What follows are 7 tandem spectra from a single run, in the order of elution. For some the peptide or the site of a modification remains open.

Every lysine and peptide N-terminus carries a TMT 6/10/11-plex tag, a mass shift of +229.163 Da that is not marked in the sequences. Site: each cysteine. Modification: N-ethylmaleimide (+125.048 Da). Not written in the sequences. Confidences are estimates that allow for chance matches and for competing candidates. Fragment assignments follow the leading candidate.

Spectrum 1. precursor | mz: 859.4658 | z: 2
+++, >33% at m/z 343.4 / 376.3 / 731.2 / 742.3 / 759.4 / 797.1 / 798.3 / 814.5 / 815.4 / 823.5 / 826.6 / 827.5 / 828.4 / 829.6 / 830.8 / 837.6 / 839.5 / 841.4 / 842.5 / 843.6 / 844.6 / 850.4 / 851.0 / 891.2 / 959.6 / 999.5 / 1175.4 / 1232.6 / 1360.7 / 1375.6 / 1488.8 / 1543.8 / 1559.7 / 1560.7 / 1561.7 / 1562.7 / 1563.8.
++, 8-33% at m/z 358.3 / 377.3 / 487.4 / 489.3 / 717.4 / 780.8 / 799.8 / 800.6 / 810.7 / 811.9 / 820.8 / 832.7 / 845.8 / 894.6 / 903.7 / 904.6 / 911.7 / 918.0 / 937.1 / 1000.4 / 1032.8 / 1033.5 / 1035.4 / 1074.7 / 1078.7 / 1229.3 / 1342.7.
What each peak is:
* 358.3 = b1
* 376.3 = y1
* 489.3 = y2
* 717.4 = y3
* 814.5 = b5
* 850.4 = precursor-H2O^2
* 903.7 = y4
* 1032.8 = y5
Match: QQAQEWCIK at M+1
Posterior probability: 80%

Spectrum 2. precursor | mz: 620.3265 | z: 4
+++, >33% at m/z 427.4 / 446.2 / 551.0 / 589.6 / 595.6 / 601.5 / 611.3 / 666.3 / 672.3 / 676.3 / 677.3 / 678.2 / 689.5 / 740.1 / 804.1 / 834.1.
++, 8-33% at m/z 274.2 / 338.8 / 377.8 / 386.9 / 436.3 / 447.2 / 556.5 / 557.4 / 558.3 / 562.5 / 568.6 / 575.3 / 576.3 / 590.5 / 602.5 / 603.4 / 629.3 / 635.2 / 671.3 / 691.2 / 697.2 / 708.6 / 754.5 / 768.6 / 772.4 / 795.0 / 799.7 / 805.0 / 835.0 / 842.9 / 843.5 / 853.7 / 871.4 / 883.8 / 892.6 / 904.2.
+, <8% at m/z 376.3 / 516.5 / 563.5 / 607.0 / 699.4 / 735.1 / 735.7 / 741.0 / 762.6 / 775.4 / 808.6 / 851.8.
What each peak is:
* 274.2 = y2
* 338.8 = y6^2
* 446.2 = y4
* 447.2 = y4 M+1
* 558.3 = b3
* 575.3 = y5
* 576.3 = y5 M+1
* 671.3 = b4
* 676.3 = y6
* 677.3 = y6 M+1
* 689.5 = y13^2
* 699.4 = b11-H2O^2
* 708.6 = b11^2
* 735.1 = b12-H2O^2
* 740.1 = y14^2
* 754.5 = b5-H2O
* 772.4 = b5
* 775.4 = y7
* 799.7 = b13-H2O^2
* 804.1 = y15^2
* 808.6 = b13^2
* 853.7 = y16^2
* 871.4 = b6
* 892.6 = b15-H2O^2
* 904.2 = y17^2
Match: NDVITVQTPAFAESVTEGDVR at M+1
Posterior probability: 99%
Formula: C104[13C]4H174N27[15N]O38; Backbone bonds with an ion: 13 of 20; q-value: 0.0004; Taxon: Mus musculus

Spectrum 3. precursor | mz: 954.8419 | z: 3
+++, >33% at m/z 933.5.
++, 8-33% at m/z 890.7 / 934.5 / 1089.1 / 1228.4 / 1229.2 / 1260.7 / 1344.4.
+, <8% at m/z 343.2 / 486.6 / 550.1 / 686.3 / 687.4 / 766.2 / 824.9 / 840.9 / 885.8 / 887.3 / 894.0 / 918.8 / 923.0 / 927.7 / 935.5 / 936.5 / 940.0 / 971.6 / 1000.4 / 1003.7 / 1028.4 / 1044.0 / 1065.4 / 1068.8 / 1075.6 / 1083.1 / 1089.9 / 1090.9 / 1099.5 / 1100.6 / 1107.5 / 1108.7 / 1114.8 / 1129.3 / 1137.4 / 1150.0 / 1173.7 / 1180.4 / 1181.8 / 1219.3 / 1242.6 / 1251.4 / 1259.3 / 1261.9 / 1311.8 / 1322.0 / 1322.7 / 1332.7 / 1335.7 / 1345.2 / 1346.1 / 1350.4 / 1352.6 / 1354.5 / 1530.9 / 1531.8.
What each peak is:
* 343.2 = b1
* 686.3 = b4
* 687.4 = b4 M+1
* 766.2 = y11^2
* 894.0 = y13^2
* 971.6 = y6
* 1075.6 = b7
* 1089.1 = y16^2
* 1173.7 = y8
* 1181.8 = b16^2
* 1344.4 = b19^2
* 1530.9 = y11
* 1531.8 = y11 M+1
Match: IPMDIM(ox)EQQPFLSDNKPLDR at M+1
Posterior probability: 60%

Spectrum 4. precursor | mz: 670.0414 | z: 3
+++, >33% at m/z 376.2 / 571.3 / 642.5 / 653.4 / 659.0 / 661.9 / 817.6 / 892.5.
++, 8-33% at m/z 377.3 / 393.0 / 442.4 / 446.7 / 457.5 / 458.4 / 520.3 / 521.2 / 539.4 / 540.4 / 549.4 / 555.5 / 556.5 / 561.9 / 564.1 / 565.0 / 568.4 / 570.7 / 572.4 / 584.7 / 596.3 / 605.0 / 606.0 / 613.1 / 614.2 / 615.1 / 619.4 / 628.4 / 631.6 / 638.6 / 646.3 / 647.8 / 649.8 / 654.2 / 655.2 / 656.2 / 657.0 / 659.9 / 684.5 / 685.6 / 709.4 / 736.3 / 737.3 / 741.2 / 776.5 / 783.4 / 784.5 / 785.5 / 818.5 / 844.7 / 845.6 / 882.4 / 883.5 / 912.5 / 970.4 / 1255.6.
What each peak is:
* 376.2 = y1
* 377.3 = y1 M+1
* 520.3 = b7^2
* 539.4 = y2
* 571.3 = b3
* 572.4 = b3 M+1
* 653.4 = y3
* 654.2 = y3 M+1
* 684.5 = b4
* 776.5 = y10^2
* 783.4 = b5
Match: LLDLVQQSCNYK at M+1
Posterior probability: 95%
Formula: C84[13C]8H149N19[15N]2O26S; Backbone bonds with an ion: 8 of 11; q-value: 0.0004; Taxon: Mus musculus

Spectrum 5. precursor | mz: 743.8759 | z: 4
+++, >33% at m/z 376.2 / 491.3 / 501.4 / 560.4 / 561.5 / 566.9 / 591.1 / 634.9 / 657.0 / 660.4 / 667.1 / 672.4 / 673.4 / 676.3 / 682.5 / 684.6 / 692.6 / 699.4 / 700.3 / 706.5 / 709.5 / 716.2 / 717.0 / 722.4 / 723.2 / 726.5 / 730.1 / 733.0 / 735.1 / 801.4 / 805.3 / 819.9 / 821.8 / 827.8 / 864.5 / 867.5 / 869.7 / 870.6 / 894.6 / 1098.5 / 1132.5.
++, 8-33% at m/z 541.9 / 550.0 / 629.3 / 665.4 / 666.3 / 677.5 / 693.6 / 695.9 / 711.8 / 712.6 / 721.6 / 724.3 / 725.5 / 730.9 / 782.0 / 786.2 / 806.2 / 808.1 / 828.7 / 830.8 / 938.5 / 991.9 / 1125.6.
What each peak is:
* 376.2 = y1
* 560.4 = y3
* 561.5 = y3 M+1
* 672.4 = b3
* 721.6 = y11-H2O^2
* 723.2 = y4
* 724.3 = y4 M+1
* 830.8 = y13^2
* 870.6 = y5
* 894.6 = b12^2
Match: QWQPDIEWAEQFSGAVM(ox)YPSK at M+1
Posterior probability: 65%
Alternatives: QWQPDIEWAEQ(deam)FSGAVM(ox)YPSK, probability 10%
Either deamidation, or the instrument picked a heavier isotope.

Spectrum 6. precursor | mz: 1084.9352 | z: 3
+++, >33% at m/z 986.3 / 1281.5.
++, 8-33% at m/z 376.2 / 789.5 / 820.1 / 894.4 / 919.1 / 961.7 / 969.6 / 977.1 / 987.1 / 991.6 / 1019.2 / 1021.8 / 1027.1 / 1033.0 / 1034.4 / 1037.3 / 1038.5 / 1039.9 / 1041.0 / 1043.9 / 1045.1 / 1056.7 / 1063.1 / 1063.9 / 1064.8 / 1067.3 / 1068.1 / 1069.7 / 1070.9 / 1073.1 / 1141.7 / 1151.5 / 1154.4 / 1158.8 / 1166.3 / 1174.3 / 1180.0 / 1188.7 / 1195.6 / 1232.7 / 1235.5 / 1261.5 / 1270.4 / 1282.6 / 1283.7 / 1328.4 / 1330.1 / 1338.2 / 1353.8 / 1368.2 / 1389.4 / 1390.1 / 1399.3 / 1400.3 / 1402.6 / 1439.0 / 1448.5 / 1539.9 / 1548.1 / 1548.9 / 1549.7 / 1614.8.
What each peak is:
* 376.2 = y1
* 820.1 = b10^2
* 894.4 = y5
* 986.3 = y12^2
* 1033.0 = b14^2
* 1037.3 = b7
* 1043.9 = y13^2
* 1158.8 = y15^2
* 1166.3 = b8
* 1180.0 = b16^2
* 1188.7 = y7
* 1232.7 = y16^2
* 1261.5 = b17^2
* 1281.5 = b9
* 1282.6 = b9 M+1
* 1353.8 = y18^2
* 1390.1 = b19^2
* 1439.0 = b20^2
* 1614.8 = y11
Match: GFLNQFTEDKPTLN(deam)FFYQQVK
Posterior probability: 55%
Alternatives: GFLNQFTEDKPTLNFFYQQVK at M+1, probability 35%
Either deamidation, or the instrument picked a heavier isotope.
Taxon: Mus musculus

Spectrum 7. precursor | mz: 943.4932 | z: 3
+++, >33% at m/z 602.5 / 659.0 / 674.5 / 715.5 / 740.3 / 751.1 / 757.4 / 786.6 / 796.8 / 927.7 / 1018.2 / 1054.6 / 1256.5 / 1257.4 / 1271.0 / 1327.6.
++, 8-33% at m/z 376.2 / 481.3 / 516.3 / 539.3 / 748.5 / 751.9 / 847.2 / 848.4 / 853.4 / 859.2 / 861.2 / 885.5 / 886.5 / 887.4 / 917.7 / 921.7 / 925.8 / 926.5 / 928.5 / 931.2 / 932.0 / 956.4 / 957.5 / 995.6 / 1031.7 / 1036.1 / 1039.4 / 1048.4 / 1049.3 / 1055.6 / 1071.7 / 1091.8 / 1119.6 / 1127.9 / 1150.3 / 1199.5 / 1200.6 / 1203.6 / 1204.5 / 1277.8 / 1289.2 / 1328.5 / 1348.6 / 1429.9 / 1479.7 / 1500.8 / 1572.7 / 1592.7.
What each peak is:
* 659.0 = b11^2
* 715.5 = b12^2
* 751.1 = b13^2
* 757.4 = y5
* 786.6 = b14^2
* 885.5 = y6
* 956.4 = y7
* 1031.7 = b8
* 1150.3 = b20^2
* 1203.6 = b10
* 1271.0 = b22^2
* 1327.6 = b23^2
* 1429.9 = b12
* 1500.8 = b13
Match: ATM(ox)NLALAGDILAAGQ(deam)DAQCQLLR
Posterior probability: 50%
Alternatives: ATM(ox)NLALAGDILAAGQDAQ(deam)CQLLR, probability 25%; ATM(ox)NLALAGDILAAGQDAQCQLLR at M+1, probability 10%
Either deamidation, or the instrument picked a heavier isotope.
Taxon: Mus musculus

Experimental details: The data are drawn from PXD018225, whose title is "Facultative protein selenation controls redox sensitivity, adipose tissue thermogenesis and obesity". The sample was taken from Mus musculus. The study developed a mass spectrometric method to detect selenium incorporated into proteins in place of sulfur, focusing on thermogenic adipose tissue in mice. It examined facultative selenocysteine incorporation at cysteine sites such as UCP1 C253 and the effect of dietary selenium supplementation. The peptides result from digestion with trypsin. The instrument was LTQ Orbitrap Velos, and the fragmentation method was CID. Low-resolution MS/MS; allow 0.5 m/z on fragment masses.